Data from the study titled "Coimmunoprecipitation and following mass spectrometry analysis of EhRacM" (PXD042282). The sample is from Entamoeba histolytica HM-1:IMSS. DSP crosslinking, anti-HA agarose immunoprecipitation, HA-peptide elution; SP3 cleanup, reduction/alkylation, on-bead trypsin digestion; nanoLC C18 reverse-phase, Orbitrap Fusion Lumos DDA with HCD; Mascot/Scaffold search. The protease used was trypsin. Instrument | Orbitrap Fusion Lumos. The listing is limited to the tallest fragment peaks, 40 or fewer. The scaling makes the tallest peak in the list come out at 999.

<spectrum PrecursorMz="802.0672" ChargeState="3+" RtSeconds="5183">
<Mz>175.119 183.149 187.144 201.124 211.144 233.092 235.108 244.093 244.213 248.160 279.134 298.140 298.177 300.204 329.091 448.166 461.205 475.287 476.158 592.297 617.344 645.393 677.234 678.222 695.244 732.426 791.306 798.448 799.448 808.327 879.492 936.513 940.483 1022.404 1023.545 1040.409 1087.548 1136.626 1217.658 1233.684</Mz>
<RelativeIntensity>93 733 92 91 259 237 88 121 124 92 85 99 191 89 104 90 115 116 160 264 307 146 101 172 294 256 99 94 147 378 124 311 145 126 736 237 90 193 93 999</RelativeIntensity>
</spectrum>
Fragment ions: 248.160 y2; 475.287 y4; 645.393 y6; 732.426 y7; 879.492 y8; 936.513 y9; 1023.545 y10; 1136.626 y11; 1233.684 y12; 617.344 y12^2; 695.244 b6; 808.327 b7; 329.091 b3-17; 476.158 b4-17; 677.234 b6-18; 678.222 b6-17; 791.306 b7-17; 1040.409 b9-18; 183.149 internal-IP-28; 201.124 internal-SI; 211.144 internal-IP; 235.108 internal-FS; 298.177 internal-SIP
Proposed peptide: QC[+57.0215]GFSDIYSIPISGFSGLNLTK (confident, 99%)
Precursor mass error: +0.7 ppm
Matched intensity: 75%
Cleavages seen: 11 of 21
Organism: Entamoeba histolytica
Precursor neutral mass: 2403.180 Da
Residues the ladder does not order: Q1-D6, Y8-I10, G17-L18, N19-L20, T21-K22